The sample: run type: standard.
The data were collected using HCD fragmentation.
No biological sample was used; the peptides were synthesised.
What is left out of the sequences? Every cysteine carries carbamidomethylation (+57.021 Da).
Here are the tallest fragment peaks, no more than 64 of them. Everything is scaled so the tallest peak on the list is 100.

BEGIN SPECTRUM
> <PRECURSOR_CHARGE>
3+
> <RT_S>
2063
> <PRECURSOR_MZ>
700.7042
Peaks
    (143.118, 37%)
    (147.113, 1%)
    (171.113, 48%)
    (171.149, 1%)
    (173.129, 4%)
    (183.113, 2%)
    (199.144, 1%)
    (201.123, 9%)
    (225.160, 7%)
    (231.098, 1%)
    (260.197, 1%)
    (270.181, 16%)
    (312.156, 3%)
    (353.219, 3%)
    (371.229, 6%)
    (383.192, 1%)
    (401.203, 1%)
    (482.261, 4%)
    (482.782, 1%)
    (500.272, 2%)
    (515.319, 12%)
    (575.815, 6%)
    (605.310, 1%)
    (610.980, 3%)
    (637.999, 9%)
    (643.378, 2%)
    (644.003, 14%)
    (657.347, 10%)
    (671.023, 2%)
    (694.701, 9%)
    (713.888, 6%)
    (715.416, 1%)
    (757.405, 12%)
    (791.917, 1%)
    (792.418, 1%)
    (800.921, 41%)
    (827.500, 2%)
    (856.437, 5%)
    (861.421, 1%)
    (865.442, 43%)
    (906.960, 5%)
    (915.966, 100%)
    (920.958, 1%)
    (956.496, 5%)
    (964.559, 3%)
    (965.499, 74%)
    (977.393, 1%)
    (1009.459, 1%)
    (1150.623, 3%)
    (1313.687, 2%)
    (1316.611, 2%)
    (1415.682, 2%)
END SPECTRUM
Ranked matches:
1. AVVTESSLYGEHLAQPGTLK, 0.99
Formula: C93H150N24O31; Theoretical neutral mass: 2099.0899 Da; Precursor error: +0.4 ppm; Precursor neutral mass: 2099.091 Da; Residues the ladder does not order: A1-V2, G10-E11, L13-A14, P16-T18
Assignments:
147.113,y_1
260.197,y_2
515.319,y_5
643.378,y_6
827.500,y_8
964.559,y_9
482.782,y_9++
1150.623,y_11
575.815,y_11++
1313.687,y_12
657.347,y_12++
713.888,y_13++
757.405,y_14++
800.921,y_15++
865.442,y_16++
915.966,y_17++
610.980,y_17+++
965.499,y_18++
644.003,y_18+++
171.113,b_2
270.181,b_3
371.229,b_4
500.272,b_5
920.958,b_18++
201.123,y_4-NH3++
791.917,y_15-H2O++
856.437,y_16-H2O++
906.960,y_17-H2O++
956.496,y_18-H2O++
353.219,b_4-H2O
482.261,b_5-H2O
861.421,b_17-H2O++
143.118,a_2
694.701,precursor-H2O+++
171.149,internal VV-CO
199.144,internal VV
231.098,internal TE
792.418,y_15-H2O++ iso1